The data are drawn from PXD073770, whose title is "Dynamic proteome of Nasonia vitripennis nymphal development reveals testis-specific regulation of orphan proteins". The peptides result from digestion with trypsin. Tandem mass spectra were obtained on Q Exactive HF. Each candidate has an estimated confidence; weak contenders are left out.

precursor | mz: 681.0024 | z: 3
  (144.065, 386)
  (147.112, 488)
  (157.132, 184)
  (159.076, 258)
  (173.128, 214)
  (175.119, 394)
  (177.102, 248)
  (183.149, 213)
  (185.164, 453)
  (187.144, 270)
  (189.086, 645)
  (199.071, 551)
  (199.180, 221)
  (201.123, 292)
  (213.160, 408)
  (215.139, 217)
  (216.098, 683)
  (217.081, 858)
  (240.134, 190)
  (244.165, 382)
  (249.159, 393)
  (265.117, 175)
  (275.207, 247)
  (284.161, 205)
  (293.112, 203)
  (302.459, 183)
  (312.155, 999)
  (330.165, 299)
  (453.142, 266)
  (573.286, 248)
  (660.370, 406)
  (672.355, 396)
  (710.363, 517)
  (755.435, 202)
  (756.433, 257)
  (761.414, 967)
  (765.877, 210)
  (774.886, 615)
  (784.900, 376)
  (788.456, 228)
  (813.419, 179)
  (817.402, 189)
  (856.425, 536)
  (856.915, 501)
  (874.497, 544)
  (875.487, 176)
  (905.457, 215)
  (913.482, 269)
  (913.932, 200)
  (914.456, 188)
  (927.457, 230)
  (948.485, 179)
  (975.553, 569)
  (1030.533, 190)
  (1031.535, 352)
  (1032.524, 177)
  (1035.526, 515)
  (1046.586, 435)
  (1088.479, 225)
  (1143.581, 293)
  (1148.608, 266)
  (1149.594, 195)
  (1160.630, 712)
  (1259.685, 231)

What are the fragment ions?
m/z 147.112: y1
m/z 275.207: y2
m/z 660.370: y6
m/z 761.414: y7
m/z 874.497: y8
m/z 975.553: y9
m/z 1046.586: y10
m/z 1160.630: y11
m/z 1259.685: y12
m/z 710.363: y13++
m/z 774.886: y14++
m/z 856.425: y15++
m/z 217.081: b2
m/z 330.165: b3
m/z 765.877: y14-H2O++
m/z 199.071: b2-H2O
m/z 312.155: b3-H2O
m/z 189.086: a2
m/z 159.076: TG internal
m/z 187.144: TL-CO internal
m/z 215.139: TL internal
m/z 265.117: YE-CO internal
m/z 293.112: YE internal
m/z 453.142: YEC[Carbamidomethyl] internal

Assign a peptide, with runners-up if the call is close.
DTLYEC[Carbamidomethyl]VNATITGAQEKK (very high, 99%)

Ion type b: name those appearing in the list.
b2 and b3.

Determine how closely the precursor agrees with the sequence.
Error +1.0 ppm vs. calculated m/z 681.0017.

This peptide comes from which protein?
Large ribosomal subunit protein uL1 (100115429, A0A7M7GFF0), residues 8 to 25.

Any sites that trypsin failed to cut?
1 missed: after K17.